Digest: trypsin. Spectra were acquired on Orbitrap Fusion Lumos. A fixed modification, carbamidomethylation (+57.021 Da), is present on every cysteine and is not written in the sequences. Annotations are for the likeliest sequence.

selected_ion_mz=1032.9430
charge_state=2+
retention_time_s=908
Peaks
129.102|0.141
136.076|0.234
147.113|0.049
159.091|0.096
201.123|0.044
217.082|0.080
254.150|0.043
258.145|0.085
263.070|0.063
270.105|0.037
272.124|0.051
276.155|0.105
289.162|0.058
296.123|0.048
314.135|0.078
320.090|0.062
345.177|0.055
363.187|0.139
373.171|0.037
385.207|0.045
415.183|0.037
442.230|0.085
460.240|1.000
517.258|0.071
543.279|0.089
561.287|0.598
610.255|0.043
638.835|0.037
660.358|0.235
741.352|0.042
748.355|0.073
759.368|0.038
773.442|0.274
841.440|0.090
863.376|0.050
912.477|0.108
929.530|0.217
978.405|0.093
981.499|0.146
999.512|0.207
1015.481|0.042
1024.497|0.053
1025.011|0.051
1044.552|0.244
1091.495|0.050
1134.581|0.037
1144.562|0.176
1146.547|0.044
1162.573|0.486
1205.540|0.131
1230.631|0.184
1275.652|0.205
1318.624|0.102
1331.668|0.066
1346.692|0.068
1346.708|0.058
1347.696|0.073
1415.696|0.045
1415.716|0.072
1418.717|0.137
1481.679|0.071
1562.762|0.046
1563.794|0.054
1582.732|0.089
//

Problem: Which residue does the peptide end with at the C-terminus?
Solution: R (arginine).

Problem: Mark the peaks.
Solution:
136.076,immonium Y
159.091,immonium W
263.070,b2
289.162,y3
320.090,b3
741.352,y12++
748.355,y6
863.376,y7
978.405,y8
1091.495,y9
1205.540,y10
1318.624,y11
1481.679,y12
1582.732,y13

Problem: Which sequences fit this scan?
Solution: DM(+15.99)GYTYLNIDDCWIGGR 99%

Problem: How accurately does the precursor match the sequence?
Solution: Theoretical m/z = 1032.9431, thus error = -0.1 ppm.

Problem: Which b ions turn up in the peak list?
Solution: b2 and b3.